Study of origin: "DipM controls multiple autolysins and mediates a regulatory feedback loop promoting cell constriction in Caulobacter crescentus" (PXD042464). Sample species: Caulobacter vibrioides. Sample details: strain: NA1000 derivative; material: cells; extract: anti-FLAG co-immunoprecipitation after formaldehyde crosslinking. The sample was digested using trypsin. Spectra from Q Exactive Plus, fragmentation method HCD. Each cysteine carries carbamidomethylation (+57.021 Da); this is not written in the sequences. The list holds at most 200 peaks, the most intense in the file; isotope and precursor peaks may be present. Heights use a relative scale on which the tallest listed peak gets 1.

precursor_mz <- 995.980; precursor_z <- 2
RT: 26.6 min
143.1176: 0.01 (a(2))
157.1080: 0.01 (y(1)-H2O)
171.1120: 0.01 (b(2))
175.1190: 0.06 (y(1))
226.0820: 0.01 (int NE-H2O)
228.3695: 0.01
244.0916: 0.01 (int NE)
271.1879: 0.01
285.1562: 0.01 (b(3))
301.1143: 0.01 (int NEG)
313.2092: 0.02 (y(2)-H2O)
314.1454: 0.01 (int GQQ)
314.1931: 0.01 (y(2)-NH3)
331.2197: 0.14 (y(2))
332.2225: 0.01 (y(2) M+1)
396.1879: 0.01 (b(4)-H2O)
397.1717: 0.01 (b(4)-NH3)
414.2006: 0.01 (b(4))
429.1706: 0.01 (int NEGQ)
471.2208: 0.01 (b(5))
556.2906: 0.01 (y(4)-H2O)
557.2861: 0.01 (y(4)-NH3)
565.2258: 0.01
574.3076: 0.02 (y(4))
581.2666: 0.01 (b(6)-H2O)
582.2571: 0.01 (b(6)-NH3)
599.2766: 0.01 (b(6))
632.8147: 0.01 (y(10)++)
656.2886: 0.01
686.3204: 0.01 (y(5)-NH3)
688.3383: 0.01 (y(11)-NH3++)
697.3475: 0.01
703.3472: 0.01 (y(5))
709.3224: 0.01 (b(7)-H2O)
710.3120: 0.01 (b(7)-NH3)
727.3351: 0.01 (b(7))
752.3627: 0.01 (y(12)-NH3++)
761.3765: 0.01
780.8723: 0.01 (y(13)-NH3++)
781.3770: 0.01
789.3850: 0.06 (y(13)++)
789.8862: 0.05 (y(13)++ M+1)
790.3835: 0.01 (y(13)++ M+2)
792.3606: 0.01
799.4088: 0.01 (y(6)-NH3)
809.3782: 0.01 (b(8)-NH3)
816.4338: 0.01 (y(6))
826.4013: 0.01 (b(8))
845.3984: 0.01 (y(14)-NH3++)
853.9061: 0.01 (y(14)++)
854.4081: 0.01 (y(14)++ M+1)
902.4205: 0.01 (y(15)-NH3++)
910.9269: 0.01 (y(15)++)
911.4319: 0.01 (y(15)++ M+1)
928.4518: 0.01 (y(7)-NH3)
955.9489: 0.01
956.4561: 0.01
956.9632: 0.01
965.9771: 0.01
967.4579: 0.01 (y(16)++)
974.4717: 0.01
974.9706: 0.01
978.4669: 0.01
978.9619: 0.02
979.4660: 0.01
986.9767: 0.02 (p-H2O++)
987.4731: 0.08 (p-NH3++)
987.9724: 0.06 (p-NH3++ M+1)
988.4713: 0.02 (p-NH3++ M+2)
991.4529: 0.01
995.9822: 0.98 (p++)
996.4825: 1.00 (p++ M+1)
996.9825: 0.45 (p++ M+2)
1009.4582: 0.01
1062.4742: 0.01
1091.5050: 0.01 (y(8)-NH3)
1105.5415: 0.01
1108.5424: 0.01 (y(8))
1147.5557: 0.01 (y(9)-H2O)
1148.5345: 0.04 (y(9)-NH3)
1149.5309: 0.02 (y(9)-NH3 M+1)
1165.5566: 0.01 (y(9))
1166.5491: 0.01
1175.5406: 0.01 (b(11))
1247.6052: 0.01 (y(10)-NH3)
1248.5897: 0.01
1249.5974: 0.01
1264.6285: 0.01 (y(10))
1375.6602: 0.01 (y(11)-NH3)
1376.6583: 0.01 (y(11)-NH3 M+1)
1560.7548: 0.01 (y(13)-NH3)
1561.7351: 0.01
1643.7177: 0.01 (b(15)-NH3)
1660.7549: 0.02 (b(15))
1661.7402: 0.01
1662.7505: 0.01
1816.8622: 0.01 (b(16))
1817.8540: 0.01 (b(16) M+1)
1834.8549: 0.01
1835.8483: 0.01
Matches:
- GLNEGQQVGYELEQDRR | 99%
Modified residues: none; Protein match: Cold shock protein (cspC, D9HP82); Residues: 148-164; Organism: Caulobacter vibrioides; Order not fixed by the main ion series: Y10-E11, Q14-D15